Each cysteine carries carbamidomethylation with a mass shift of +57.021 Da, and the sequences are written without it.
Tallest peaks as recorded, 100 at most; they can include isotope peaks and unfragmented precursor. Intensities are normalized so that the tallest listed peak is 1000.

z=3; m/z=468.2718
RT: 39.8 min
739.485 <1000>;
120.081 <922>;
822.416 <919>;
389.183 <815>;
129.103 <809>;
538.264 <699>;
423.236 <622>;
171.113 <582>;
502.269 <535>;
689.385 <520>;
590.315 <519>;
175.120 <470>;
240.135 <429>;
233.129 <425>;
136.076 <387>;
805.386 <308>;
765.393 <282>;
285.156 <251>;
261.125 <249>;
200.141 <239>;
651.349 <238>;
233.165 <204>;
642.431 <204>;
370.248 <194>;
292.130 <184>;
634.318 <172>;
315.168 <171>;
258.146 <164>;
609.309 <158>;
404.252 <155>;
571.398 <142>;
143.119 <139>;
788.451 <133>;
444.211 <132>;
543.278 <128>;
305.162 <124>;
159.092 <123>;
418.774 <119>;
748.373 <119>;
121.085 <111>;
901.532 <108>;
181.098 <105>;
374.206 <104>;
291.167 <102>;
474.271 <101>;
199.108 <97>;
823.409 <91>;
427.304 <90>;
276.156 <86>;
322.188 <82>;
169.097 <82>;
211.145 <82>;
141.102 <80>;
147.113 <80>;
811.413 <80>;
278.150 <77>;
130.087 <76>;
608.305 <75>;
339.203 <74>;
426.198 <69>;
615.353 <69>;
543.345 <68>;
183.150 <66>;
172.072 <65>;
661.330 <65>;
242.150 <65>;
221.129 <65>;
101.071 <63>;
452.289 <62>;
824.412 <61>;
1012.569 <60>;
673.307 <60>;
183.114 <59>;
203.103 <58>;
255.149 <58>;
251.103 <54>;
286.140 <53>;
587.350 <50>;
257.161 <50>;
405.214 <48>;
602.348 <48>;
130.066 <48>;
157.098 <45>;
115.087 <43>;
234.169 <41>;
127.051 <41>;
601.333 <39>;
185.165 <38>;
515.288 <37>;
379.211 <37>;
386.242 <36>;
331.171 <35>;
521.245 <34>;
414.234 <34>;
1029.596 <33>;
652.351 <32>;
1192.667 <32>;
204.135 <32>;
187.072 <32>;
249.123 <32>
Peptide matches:
#1 IPYQLVVGEKEK (0.99)
Mods: none
Molecular formula: C65H107N15O19
Theoretical neutral mass: 1401.7868 Da
Intensity explained: 24%
Backbone bonds with an ion: 9 of 11
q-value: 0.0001
Source protein: Threonine--tRNA ligase (thrS, A0AA87NLQ4)
Identified fragments: imm. Q at 101.07 | y1-H2O at 129.10 | y1-NH3 at 130.09 | imm. Y at 136.08 | y1 at 147.11 | a2 at 183.15 | b2 at 211.15 | y2-H2O at 258.15 | y2 at 276.16 | b3 at 374.21 | y3-H2O at 386.24 | y3 at 404.25 | a4 at 474.27 | b4 at 502.27 | y4-H2O at 515.29 | y5 at 590.32 | b5 at 615.35 | y6 at 689.39 | y7 at 788.45 | y8 at 901.53 | y9-NH3 at 1012.57 | y9 at 1029.60 | y10 at 1192.67
Likely also present: LGNIDTFR (2+), giving b2 at 171.11 | y1 at 175.12 | b3 at 285.16 | y2 at 322.19 | y3 at 423.24 | y4 at 538.26 | y5 at 651.35 | y6 at 765.39 | y7 at 822.42

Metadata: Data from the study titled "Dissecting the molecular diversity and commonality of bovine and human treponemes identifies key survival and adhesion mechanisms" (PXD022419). Digestion was done with trypsin. The mass spectrometer was Q Exactive.